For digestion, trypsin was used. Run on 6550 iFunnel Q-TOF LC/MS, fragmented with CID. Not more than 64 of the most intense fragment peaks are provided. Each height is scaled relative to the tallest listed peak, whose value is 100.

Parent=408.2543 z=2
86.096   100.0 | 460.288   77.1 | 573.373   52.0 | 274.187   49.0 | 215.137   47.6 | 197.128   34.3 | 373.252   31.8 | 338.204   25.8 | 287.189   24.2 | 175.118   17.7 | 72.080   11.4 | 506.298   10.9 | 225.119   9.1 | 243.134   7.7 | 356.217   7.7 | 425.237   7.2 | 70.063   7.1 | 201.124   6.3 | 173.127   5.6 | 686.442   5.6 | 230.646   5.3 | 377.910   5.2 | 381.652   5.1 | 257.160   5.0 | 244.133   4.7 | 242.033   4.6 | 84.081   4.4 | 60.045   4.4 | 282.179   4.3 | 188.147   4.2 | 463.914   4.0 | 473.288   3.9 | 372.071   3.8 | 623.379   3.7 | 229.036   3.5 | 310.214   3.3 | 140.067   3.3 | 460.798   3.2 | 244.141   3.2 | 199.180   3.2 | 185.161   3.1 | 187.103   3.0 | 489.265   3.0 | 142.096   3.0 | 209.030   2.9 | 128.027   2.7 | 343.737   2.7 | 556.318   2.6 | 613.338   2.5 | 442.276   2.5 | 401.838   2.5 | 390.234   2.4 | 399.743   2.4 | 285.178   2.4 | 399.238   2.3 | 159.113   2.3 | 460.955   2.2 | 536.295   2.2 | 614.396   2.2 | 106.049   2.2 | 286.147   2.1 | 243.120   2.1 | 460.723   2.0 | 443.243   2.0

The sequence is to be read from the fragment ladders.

The precursor at m/z 408.2543, charge 2+, has a neutral mass of 814.494 Da.

The y-ion series, read from the C-terminus, with a start of 19.018 (water plus a proton):
y1 175.118: +156.100 = R
y2 274.187: +99.069 = V
y3 373.252: +99.065 = V
y4 460.288: +87.036 = S
y5 573.373: +113.085 = L/I
How far from the last y ion to MH+? 242.13 = tentatively E + L/I, or K + N, order unknown

b ions: N-terminus first, starting mass one proton (1.007):
b2 243.134: +242.127 = tentatively E + L/I, or K + N, order unknown
b3 356.217: +113.083 = L/I
b4 443.243: +87.026 = S
Between the last b ion and the whole peptide (MH+ - H2O): 354.25 = an open gap

From these steps alone: [242.127]LSVVR. I and L are not distinguished.

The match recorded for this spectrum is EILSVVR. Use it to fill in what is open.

242.127 Da is EI, whose residues add up to 242.127.
Total: 814.491 Da calculated, 814.494 Da from the precursor.

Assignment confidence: 99%
Peak annotations:
175.118	y1
274.187	y2
373.252	y3
460.288	y4
230.646	y4^2
573.373	y5
287.189	y5^2
243.134	b2
356.217	b3
443.243	b4
257.160	y2-NH3
442.276	y4-H2O
225.119	b2-H2O
338.204	b3-H2O
425.237	b4-H2O
623.379	b6-H2O
215.137	a2
399.743	precursor-NH3^2
173.127	internal LS-CO
201.124	internal LS
60.045	immonium S
72.080	immonium V
86.096	immonium L/I